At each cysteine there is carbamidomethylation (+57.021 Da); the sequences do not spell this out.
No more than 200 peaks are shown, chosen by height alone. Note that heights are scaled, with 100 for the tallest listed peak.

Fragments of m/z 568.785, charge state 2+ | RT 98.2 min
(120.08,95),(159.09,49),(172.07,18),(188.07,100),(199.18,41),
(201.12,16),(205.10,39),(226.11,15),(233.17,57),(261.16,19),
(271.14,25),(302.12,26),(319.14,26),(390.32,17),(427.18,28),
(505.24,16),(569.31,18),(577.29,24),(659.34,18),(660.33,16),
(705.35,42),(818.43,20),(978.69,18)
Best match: FLEDSLLNW
Match confidence: confident, 99%
Chemical formula: C54H77N11O16; Monoisotopic mass: 1135.5550 Da; Cleavages seen: 4 of 8; Protein match: Spexin (SPX, Q9BT56); Location: 108-116; Species: Homo sapiens; Order not shown by the fragments: F1-L2, E3-L6
Marked peaks: F immonium = 120.08; W immonium = 159.09; int SL = 201.12; y1 = 205.10; a2 = 233.17; b2 = 261.16; y2-NH3 = 302.12; y2 = 319.14; b6 = 705.35; b7 = 818.43

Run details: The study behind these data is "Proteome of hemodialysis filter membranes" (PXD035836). Sampled organism(s): Homo sapiens. Recorded for this sample: material: hemodialysis membrane eluate; clinical group: end stage renal disease; treatment: hemodialysis; extract: chaotropic buffer elution; time: day 5; method: Orbitrap Exploris 480 with FAIMS. Enzymatic digestion was performed using trypsin. Peptide fragmentation: HCD.